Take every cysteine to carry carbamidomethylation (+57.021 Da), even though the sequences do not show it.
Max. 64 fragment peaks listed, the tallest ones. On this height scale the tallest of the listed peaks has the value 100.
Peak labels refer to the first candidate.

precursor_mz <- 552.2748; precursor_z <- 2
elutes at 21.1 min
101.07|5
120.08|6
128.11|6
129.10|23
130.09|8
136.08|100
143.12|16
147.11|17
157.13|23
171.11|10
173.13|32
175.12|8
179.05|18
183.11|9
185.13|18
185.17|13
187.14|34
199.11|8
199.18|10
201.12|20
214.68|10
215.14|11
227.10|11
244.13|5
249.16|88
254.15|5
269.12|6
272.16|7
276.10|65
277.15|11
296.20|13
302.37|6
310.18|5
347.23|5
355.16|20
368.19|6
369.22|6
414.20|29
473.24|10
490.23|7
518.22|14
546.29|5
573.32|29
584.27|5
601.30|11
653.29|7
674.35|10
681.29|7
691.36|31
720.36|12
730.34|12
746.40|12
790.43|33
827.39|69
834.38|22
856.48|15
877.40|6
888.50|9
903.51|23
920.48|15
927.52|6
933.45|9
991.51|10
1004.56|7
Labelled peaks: imm Q = 101.07, y1-H2O = 129.10, y1-NH3 = 130.09, imm Y = 136.08, y1 = 147.11, a2 = 249.16, b2 = 277.15, y2 = 310.18, int(PEQ) = 355.16, y6++ = 414.20, y3 = 473.24, int(PEQY) = 518.22, y4-NH3 = 584.27, y4 = 601.30, int(PEQYY) = 681.29, y5 = 730.34, y6 = 827.39
First choice: YLPEQYYK
Conf.: confident, 99%
Lower-ranked matches: n/a
Molecular formula: C54H74N10O15
Bond coverage: 6 of 7
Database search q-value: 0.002
Measured neutral mass: 1102.535 Da
Order taken from the database: Y1-L2

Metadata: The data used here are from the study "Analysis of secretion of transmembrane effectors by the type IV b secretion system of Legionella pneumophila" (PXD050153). The sample was prepared from Legionella pneumophila. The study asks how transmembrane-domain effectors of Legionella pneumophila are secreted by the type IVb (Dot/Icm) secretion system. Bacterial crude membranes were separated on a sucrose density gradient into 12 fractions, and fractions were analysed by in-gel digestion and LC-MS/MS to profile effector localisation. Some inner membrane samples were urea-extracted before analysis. Enzyme used for proteolysis: trypsin. MS2 spectra: HCD, acquired on Q Exactive.